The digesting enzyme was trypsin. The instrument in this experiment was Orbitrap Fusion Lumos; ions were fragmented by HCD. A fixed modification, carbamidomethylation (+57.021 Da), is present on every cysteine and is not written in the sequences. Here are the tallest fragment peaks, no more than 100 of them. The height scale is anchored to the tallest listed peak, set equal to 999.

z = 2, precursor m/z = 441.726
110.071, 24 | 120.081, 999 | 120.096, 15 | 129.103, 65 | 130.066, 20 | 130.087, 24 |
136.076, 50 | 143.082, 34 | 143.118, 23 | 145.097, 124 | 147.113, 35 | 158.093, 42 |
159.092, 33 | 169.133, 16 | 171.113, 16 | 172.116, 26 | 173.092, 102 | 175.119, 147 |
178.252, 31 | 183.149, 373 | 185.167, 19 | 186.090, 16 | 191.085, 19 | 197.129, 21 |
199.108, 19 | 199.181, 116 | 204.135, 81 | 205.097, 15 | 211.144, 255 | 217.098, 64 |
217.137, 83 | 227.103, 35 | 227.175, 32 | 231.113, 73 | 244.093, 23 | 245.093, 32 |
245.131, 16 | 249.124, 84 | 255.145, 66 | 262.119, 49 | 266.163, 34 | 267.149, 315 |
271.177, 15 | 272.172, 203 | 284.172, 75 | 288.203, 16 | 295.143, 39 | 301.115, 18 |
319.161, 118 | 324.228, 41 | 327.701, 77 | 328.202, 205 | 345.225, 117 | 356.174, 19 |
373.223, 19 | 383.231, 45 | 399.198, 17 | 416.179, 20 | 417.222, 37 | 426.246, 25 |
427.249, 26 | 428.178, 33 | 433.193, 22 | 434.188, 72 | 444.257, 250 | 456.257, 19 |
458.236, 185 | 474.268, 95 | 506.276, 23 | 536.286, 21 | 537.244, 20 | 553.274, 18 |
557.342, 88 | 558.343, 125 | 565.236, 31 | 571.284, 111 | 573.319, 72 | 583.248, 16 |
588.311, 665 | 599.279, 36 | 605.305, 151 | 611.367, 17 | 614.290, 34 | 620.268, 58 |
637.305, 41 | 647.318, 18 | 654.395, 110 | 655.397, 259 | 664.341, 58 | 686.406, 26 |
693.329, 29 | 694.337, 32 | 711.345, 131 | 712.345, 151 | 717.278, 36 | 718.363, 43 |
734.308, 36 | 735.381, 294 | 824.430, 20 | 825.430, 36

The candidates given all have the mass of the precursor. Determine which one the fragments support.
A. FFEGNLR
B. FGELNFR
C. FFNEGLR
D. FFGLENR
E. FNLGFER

Answer: C (FFNEGLR). How many b and y ions does each candidate match? 5 for A, 3 for B, 7 for C, 4 for D and 3 for E.

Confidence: 99%
Identified fragments: 120.081 -> immonium F | 158.093 -> y1-17 | 175.119 -> y1 | 267.149 -> a2 | 271.177 -> y2-17 | 288.203 -> y2 | 295.143 -> b2 | 301.115 -> int(NEG) | 328.202 -> y3-17 | 345.225 -> y3 | 456.257 -> y4-18 | 474.268 -> y4 | 571.284 -> y5-17 | 588.311 -> y5 | 735.381 -> y6
Probably co-isolated: TAIPLLPSQDHK [z=3] - 147.113 -> y1 | 173.092 -> b2 | 284.172 -> y2 | 383.231 -> b4 | 399.198 -> y3 | 614.290 -> y5 | 711.345 -> y6 | 824.430 -> y7